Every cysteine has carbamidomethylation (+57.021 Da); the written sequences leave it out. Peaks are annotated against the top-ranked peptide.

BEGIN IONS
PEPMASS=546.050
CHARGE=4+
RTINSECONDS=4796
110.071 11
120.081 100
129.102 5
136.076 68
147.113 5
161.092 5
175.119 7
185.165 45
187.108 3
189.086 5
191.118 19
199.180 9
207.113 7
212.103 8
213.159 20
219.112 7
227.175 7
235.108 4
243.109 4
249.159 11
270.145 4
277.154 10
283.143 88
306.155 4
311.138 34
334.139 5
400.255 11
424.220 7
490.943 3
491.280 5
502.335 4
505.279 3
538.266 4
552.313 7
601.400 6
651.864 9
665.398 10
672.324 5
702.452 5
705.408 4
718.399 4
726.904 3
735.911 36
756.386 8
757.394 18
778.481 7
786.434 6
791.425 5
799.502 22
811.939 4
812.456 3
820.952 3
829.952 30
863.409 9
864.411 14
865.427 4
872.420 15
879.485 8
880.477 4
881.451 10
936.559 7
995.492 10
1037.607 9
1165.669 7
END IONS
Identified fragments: 110.071 = imm(H) | 120.081 = imm(F) | 136.076 = imm(Y) | 161.092 = int(ST-CO) | 175.119 = y1 | 185.165 = int(LV-CO) | 187.108 = int(VS) | 189.086 = int(ST) | 199.180 = int(LL-CO) | 213.159 = int(LV) | 227.175 = int(LL) | 249.159 = int(YL-CO) | 270.145 = int(TPA) | 277.154 = int(YL) | 283.143 = a2 | 306.155 = int(PAH) | 311.138 = b2 | 400.255 = y7++ | 424.220 = b3 | 490.943 = y13+++ | 491.280 = y13+++ isotope | 502.335 = y4 | 505.279 = b4-H2O | 601.400 = y5 | 651.864 = y11++ | 672.324 = int(PAHQTH) | 702.452 = y6 | 726.904 = y13-H2O++ | 735.911 = y13++ | 786.434 = y14++ | 799.502 = y7 | 820.952 = y15-H2O++ | 829.952 = y15++ | 879.485 = y16++ | 936.559 = y8 | 1037.607 = y9 | 1165.669 = y10
Matches:
* FYLVSTPAHQTHPTVLLTR (0.99)
Mods: none | Monoisotopic mass: 2180.1742 Da | Share of listed intensity explained: 75% | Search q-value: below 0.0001 | Measured neutral mass: 2180.171 Da | Order not fixed by the main ion series: F1-Y2, P7-A8, L16-T18
Likely also present: AGNALLTIYR, charge 2, m/z 546.32; its peaks: 243.109 = b3 | 552.313 = y4 | 665.398 = y5 | 778.481 = y6

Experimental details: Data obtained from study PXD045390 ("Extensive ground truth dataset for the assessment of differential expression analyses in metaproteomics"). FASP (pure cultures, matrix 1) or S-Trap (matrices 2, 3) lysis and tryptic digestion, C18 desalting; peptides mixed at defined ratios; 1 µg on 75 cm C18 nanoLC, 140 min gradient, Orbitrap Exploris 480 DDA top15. The proteins underwent trypsin digestion. Peptides were fragmented with HCD and the spectra were recorded on Orbitrap Exploris 480.